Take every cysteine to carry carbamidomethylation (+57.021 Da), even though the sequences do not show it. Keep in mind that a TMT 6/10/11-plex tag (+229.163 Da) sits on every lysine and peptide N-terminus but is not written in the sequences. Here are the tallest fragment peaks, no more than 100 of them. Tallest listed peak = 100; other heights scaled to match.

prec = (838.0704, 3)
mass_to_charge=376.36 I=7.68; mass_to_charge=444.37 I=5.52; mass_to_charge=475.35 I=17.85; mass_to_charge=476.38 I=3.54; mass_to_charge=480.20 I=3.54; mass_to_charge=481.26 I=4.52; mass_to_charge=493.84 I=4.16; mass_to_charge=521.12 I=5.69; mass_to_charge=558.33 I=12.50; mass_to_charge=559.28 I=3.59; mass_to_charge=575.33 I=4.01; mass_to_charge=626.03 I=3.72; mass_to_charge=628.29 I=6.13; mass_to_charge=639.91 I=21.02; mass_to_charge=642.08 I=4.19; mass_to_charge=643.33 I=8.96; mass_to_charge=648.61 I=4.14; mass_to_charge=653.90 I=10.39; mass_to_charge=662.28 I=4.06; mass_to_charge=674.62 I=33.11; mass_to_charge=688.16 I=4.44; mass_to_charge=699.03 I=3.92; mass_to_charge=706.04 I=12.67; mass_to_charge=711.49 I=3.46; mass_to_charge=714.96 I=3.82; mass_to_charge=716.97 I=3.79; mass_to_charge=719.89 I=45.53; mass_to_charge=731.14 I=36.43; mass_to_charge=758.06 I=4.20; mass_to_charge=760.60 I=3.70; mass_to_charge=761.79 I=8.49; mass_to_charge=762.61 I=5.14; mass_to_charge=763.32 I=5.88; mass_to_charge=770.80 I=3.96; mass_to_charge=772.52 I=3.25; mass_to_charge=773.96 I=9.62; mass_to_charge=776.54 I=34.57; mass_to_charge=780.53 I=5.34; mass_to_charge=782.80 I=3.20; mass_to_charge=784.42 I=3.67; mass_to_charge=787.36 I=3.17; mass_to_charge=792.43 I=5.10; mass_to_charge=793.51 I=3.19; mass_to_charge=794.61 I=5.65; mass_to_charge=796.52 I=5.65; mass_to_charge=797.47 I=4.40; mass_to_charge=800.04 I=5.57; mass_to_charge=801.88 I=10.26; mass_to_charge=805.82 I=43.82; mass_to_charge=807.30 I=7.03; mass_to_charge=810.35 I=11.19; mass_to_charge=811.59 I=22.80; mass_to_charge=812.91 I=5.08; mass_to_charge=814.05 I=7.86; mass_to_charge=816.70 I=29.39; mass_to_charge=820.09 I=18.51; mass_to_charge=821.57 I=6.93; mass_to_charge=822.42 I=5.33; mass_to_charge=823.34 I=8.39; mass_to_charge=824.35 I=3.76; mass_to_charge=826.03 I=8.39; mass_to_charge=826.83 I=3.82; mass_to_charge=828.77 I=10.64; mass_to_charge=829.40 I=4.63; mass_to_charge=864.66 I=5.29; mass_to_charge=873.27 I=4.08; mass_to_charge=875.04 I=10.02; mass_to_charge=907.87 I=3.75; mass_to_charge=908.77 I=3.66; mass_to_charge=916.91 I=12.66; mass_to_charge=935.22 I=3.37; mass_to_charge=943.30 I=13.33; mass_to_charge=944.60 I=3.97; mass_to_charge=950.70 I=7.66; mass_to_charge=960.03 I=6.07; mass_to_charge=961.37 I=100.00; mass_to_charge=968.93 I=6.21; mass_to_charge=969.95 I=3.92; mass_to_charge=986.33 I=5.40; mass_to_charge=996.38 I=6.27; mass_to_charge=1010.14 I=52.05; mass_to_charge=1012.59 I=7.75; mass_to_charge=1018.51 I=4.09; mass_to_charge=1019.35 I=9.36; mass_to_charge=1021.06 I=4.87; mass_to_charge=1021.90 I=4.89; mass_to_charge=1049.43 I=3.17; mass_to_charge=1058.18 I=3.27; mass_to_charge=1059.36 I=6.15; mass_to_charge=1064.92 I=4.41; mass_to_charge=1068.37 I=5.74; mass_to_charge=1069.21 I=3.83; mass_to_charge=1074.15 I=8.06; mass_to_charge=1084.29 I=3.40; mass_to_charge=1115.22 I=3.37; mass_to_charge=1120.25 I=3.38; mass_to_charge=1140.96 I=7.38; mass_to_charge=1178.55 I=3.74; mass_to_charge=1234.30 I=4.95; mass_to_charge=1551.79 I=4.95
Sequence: LHYPM(+15.99)VEYCIPTTSGEDVR, very high
Modifications: oxidation on M5
Chemical formula: C107[13C]4H171N26[15N]O35S2
Monoisotopic mass: 2511.1977 Da
Mass error: -3.3 ppm
Explained intensity: 27%
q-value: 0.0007
From protein: Utrophin (UTRN, P46939)
Location: 3109-3127
Neutral mass: 2511.189 Da
Order not shown by the fragments: L1-H2, P4-Y8, P11-T12, G15-R19
Explained peaks: 575.33 [y5] | 662.28 [y6] | 763.32 [y7] | 961.37 [y9] | 481.26 [y9 2+] | 480.20 [b2] | 643.33 [b3] | 639.91 [b8 2+] | 719.89 [b9 2+] | 1551.79 [b10] | 776.54 [b10 2+] | 916.91 [b13-H2O 2+] | 558.33 [b7 2+ or y5-NH3]

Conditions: Sample origin: Homo sapiens. Experimental condition: run type: fraction series; material: hiPSC-derived pancreatic endocrine cells and adult pancreatic islets (mixed in TMT pool); extract: basic pH reversed-phase peptide fraction. The peptides result from digestion with trypsin. How were the spectra acquired? On Orbitrap Fusion, using CID. Fragment masses are of low resolution, good to about 0.5 m/z.